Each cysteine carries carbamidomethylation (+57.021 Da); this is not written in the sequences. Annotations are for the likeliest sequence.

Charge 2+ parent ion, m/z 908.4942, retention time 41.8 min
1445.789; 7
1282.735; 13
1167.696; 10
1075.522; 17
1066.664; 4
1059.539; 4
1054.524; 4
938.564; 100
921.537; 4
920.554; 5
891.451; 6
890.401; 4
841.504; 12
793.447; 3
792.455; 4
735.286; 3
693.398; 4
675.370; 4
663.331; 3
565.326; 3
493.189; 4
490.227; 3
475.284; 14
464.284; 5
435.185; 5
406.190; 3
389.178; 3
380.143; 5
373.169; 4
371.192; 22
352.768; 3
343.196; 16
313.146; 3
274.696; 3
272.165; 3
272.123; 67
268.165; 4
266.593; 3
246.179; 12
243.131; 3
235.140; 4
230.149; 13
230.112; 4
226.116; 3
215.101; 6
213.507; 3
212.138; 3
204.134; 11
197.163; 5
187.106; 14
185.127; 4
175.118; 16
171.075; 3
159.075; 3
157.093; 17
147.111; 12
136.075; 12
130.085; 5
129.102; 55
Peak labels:
147.111: y1 +K
246.179: y2 +V
475.284: y4 +TQ
841.504: y8
938.564: y9 +P
1066.664: y10 +K
1167.696: y11 +T
1282.735: y12 +D
1445.789: y13 +Y
272.123: b3 +GVD
371.192: b4 +V
130.085: y1-NH3
920.554: y9-H2O
921.537: y9-NH3
1054.524: b10-H2O
129.102: a2
343.196: a4
187.106: int. VD-CO
212.138: int. TK-H2O
215.101: int. VD
230.112: int. TQ
230.149: int. TK
268.165: int. PGL
380.143: int. YDT
464.284: int. PPGLV
493.189: int. DVYD
136.075: imm Y
Putative peptide: GVDVYDTKPPGLVTQVK
Match confidence: almost certain
Molecular formula: C82H134N20O26
Matched intensity: 73%
Cleavages seen: 10 of 16
Protein match: ABC transporter domain-containing protein (PTTT1_LOCUS159, A0A8J9TC08)
Protein's organism: Phaeodactylum tricornutum
Observed mass: 1814.974 Da

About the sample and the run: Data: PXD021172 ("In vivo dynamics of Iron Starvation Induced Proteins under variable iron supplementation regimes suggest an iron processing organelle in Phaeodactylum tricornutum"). In terms of species, the sample is from Phaeodactylum tricornutum. enzyme=trypsin. The instrument used was Q Exactive Plus.